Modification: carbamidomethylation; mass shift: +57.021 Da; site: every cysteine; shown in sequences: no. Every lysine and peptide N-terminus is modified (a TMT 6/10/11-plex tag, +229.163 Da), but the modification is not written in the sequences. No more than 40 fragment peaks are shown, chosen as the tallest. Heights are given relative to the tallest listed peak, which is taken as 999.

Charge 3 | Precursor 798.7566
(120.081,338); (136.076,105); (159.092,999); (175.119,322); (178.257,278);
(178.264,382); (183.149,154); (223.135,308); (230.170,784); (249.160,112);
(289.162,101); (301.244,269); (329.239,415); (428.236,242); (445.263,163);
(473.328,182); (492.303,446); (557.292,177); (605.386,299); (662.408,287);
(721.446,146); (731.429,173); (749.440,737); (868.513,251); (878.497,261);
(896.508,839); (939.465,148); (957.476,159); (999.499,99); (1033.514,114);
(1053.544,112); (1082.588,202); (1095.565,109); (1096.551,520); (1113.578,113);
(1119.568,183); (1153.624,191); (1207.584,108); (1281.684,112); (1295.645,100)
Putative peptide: VYIGSFWAQPLQNTDNRR (99%)
Modified residues: only the fixed ones
Share of listed intensity explained: 83%
Cleavages seen: 11 of 17
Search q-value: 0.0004
Precursor neutral mass: 2393.248 Da
Residues the ladder does not order: P10-D15, N16-R17
Annotated peaks:
  120.08 Imm-F
  136.08 Imm-Y
  159.09 Imm-W
  175.12 y1
  223.14 y3++
  230.17 cleaved tag
  301.24 a1
  329.24 b1
  428.24 y3-NH3
  445.26 y3
  492.30 b2
  557.29 y9++
  605.39 b3
  662.41 b4
  721.45 a5
  731.43 b5-H2O
  749.44 b5
  868.51 a6
  878.50 b6-H2O
  896.51 b6
  999.50 y8-NH3
  1033.51 y17++
  1082.59 b7
  1095.57 y9-H2O
  1096.55 y9-NH3
  1113.58 y9
  1153.62 b8
  1281.68 b9
  1295.65 y11-NH3

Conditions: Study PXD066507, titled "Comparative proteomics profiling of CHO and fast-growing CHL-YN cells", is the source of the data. Material from Cricetulus griseus was analysed. Sample details: tmt channels: CHO-K1-IgG cells, CHL-YN-IgG cells, lung tissue (triplicates); fraction: 23. Peptides were produced with trypsin as the protease. The peptide ions were fragmented by HCD; the mass spectrometer was Orbitrap Fusion Lumos.